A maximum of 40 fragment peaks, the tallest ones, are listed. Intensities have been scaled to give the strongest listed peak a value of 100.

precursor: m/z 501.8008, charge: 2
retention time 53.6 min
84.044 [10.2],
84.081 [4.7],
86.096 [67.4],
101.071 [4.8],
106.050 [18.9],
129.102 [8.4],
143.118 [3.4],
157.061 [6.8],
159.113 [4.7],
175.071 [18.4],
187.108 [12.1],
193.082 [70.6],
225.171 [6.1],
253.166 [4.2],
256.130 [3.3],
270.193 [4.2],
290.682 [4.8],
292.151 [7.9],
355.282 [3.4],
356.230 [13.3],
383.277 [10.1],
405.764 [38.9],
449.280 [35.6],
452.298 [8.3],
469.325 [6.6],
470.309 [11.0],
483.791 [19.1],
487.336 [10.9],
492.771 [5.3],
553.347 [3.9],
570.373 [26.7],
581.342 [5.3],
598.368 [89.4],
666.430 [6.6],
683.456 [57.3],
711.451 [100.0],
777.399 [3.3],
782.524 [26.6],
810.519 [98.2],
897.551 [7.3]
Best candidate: RLISQIVSS, very strong, 99%
Elemental formula: C43H79N13O14
Theoretical neutral mass: 1001.5869 Da
Precursor mass error: +0.1 ppm
Share of listed intensity explained: 90%
Cleavages seen: 7 of 8
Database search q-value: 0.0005
Order not shown by the fragments: R1-L2
Annotated peaks:
106.050 → y1
193.082 → y2
292.151 → y3
270.193 → b2
383.277 → b3
470.309 → b4
598.368 → b5
711.451 → b6
356.230 → b6++
810.519 → b7
405.764 → b7++
897.551 → b8
449.280 → b8++
175.071 → y2-H2O
253.166 → b2-NH3
452.298 → b4-H2O
581.342 → b5-NH3
290.682 → b5-H2O++
355.282 → a3
570.373 → a5
683.456 → a6
782.524 → a7
159.113 → int. VS-CO
187.108 → int. VS
84.044 → Imm-Q-NH3
86.096 → Imm-L/I
101.071 → Imm-Q

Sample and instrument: Material from Homo sapiens was analysed. The sample: run type: fraction series; strain: SK-N-MC expressing HLA-A*02:01; material: cells; health: Ewing sarcoma; treatment: interferon gamma; dose: 100 IU/mL; time: 24 h; extract: HLA class I peptides (bb7.2 immunoprecipitation); fraction: 7. Was there a digestion step? No, the peptides were measured without protease treatment. The mass spectrometer used was Orbitrap Fusion, with HCD as the fragmentation method.